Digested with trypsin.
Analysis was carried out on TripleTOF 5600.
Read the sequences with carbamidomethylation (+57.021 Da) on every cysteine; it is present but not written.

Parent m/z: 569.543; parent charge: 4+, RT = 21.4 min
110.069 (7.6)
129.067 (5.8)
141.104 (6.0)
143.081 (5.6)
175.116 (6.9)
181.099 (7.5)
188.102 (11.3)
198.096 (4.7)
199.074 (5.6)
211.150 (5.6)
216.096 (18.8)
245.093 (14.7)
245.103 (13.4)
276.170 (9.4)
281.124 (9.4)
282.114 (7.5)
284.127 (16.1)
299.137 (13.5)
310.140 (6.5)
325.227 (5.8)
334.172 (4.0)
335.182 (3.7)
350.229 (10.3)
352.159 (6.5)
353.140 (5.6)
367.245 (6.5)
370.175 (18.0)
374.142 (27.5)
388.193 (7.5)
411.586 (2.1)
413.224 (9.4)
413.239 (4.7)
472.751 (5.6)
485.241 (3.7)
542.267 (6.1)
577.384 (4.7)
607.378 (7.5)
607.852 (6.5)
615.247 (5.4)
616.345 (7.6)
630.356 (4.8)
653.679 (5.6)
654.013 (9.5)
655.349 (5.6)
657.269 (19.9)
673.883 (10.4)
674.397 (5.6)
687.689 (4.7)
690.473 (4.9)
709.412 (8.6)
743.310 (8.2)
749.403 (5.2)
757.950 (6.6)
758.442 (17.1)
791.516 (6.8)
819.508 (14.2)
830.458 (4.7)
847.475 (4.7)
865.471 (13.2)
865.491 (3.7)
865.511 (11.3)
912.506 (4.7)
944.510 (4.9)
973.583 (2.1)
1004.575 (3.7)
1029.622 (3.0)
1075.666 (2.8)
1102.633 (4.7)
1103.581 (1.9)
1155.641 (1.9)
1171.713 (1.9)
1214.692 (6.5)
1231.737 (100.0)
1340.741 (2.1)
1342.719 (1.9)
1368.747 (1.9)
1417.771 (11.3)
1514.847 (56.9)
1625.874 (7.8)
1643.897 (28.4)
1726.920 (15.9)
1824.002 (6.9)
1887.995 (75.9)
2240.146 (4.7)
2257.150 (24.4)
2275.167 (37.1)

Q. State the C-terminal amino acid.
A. R (arginine).

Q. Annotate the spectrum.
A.
y1 175.116
y2 276.170
y3 413.224
y4 542.267
y5 655.349
y7 865.491
y10 1231.737
y11^2+ 673.883
y12 1417.771
y12^2+ 709.412
y13 1514.847
y14 1643.897
y16 1887.995
y17^3+ 653.679
b2 216.096
b5 485.241
y7-H2O 847.475
y8-NH3 1004.575
y10-NH3 1214.692
y10-NH3^2+ 607.852
y13-NH3^2+ 749.403
y14-H2O 1625.874
y15-CH4SO 1726.920
b2-NH3 199.074
b3-H2O 299.137
b4-H2O 370.175
b6-NH3 615.247
b7-H2O 743.310
a2 188.102
p 2275.167
internal PAD 284.127
internal PLR 367.245
internal PM[+15.9949]E 374.142
internal PLRPL 577.384
internal PLRPLL 690.473
imm H 110.069
y17^3+ M+1 654.013

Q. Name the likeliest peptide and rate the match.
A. NTTAPM[+15.9949]EPADPLRPLLEHTR, almost certain, 99%